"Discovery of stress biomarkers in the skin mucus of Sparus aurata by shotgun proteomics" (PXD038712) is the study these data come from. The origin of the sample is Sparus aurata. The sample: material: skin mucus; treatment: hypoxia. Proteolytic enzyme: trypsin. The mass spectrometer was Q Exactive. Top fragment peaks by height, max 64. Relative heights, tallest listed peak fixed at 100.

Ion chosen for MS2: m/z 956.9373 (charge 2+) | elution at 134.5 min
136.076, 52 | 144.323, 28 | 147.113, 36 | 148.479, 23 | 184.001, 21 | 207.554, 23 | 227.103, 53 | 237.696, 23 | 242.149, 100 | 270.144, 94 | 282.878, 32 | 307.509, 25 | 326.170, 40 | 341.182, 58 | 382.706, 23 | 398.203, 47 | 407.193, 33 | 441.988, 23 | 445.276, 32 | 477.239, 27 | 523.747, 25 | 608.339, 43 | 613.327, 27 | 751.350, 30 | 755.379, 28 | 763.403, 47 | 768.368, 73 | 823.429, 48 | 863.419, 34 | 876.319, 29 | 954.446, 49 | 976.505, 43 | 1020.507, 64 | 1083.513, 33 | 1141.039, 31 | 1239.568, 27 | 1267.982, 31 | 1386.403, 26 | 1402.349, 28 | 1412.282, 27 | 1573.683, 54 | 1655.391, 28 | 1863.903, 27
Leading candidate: [+42.0106]-AGVAGGNDFQWC[+57.0215]FSQVK [0.90]
Modifications: acetylation on the N-terminus and carbamidomethylation on C12; Precursor mass error: +1.4 ppm; Explained intensity: 32%; Bonds covered: 7 of 16; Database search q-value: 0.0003; From protein: Serine/threonine-protein phosphatase 2A 55 kDa regulatory subunit B (PPP2R2D, A0A671UZI3); Position in protein: 2-18; Taxon: Sparus aurata
Marked peaks: [(147.113, "y1+"), (242.149, "a3+"), (270.144, "b3+"), (341.182, "b4+"), (398.203, "b5+"), (608.339, "y5+"), (751.350, "y6-NH3+"), (768.368, "y6+"), (954.446, "y7+")]